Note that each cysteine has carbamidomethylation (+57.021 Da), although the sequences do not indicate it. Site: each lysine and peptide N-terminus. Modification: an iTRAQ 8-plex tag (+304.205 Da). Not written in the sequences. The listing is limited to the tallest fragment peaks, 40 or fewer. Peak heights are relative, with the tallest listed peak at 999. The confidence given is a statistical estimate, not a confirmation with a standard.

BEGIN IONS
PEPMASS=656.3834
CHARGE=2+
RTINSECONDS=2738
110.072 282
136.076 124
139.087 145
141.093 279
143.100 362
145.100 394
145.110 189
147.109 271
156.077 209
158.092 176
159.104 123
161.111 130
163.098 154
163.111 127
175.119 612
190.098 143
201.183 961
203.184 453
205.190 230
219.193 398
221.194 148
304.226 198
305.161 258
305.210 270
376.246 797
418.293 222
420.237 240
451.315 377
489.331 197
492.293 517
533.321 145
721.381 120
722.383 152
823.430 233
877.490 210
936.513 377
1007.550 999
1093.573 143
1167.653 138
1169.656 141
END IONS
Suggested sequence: ALTTEGIFR
Assignment confidence: 0.99
Calculated monoisotopic mass: 1310.7501 Da
Mass error: +1.6 ppm
Share of listed intensity explained: 33%
Protein's organism: Homo sapiens
Observed mass: 1310.752 Da
Residues the ladder does not order: T4-E5, I7-F8
Assigned peaks: 175.119 (y1); 492.293 (y4); 722.383 (y6); 823.430 (y7); 936.513 (y8); 376.246 (b1); 489.331 (b2); 877.490 (b6); 158.092 (y1-NH3); 305.161 (y2-NH3); 305.210 (intact tag)

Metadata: Derived from Homo sapiens. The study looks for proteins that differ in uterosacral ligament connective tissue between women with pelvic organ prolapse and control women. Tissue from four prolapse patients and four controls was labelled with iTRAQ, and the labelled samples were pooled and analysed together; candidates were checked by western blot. Proteolytic enzyme: trypsin. Instrument | Q Exactive.